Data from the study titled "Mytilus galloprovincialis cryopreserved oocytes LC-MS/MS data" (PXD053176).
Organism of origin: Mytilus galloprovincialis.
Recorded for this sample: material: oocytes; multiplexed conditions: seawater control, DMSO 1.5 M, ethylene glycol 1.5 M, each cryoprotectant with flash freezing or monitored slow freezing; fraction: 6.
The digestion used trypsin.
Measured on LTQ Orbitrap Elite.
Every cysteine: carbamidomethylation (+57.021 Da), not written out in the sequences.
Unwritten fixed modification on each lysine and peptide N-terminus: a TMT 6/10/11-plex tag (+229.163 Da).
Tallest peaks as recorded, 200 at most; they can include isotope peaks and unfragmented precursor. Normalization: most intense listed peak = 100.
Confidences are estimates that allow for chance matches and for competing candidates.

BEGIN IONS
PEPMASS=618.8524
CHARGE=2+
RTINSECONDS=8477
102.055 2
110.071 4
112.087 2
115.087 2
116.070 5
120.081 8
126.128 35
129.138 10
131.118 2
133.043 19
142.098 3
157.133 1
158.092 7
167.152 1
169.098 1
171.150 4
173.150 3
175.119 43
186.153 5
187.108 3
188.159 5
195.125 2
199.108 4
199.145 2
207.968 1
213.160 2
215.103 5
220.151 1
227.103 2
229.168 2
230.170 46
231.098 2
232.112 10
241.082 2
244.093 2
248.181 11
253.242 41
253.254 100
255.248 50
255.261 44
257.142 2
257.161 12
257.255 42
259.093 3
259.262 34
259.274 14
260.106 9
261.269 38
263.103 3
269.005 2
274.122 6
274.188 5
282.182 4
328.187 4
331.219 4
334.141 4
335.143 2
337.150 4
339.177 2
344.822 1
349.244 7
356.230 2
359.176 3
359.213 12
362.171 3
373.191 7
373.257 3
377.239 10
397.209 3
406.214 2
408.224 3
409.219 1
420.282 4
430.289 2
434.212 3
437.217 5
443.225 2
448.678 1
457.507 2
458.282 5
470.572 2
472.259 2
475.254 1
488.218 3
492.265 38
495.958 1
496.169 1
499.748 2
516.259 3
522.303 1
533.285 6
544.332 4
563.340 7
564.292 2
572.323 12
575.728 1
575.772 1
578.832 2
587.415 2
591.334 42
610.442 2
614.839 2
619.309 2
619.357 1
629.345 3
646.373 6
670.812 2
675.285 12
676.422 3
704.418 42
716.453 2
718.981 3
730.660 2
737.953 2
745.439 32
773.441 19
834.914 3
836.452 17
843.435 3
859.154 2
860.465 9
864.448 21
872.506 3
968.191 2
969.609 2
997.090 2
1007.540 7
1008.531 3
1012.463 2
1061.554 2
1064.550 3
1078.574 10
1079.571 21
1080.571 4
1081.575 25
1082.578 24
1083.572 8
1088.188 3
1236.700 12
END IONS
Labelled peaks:
y1 +R: 175.119
y2 +V: 274.188
y3 +V: 373.257
y4 +C: 533.285
y5 +L: 646.373
y6 +V: 745.439
y7 +D: 860.465
b1 +F: 377.239
b2 +D: 492.265
b3 +V: 591.334
b4 +L: 704.418
b5 +C: 864.448
y1-NH3: 158.092
y2-NH3: 257.161
y3-NH3: 356.230
y4-NH3: 516.259
y5-NH3: 629.345
y7-NH3: 843.435
a1: 349.244
a3: 563.340
a4: 676.422
a5: 836.452
parent: 1236.700
int DVL: 328.187
int CVV: 359.176
int VLC: 373.191
int VLCV: 472.259
int DVLC: 488.218
imm. R-NH3: 112.087
imm. F: 120.081
imm. C(cam): 133.043
whole tag: 230.170
reporter ion: 126.128
reporter ion: 129.138
Suggested sequence: FDVLCVVR, probability 0.99
Calculated monoisotopic mass: 1235.6899 Da | Matched intensity: 39% | Bond coverage: 7 of 7 | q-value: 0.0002 | Taxon: Mytilus galloprovincialis | Measured neutral mass: 1235.690 Da